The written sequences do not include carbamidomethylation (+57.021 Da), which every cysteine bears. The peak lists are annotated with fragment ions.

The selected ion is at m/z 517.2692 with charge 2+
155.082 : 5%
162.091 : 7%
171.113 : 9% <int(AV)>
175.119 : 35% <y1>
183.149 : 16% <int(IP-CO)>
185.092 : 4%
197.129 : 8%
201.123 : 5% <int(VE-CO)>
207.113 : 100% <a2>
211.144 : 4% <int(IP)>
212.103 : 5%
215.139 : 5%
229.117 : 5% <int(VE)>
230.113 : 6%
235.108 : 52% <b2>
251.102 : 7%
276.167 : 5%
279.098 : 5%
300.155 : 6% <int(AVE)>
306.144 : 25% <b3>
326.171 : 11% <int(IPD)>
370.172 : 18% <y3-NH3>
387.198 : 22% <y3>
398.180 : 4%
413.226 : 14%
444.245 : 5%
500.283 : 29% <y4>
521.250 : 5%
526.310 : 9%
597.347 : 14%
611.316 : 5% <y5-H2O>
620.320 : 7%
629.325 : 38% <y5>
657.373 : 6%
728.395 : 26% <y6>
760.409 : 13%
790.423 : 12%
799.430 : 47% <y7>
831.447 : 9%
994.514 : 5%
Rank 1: SFAVEIPDR 99%
Formula: C46H72N12O15
Intensity explained: 74%
Bonds covered: 6 of 8
Likely co-fragmented peptide: GATPIDYAYAIHTR [z=3] - b3 230.113, y2 276.167, y3 413.226, y4 526.310, y5 597.347, y6 760.409, y7 831.447, y8 994.514

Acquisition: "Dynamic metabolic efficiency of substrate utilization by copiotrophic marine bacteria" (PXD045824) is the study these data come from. Species in the dataset: Alteromonas macleodii and Ruegeria pomeroyi DSS-3. Sample conditions: strain: DSS-3; material: cells; medium: glucose + acetate. Proteins were digested with trypsin. Instrument for these spectra: Orbitrap Fusion.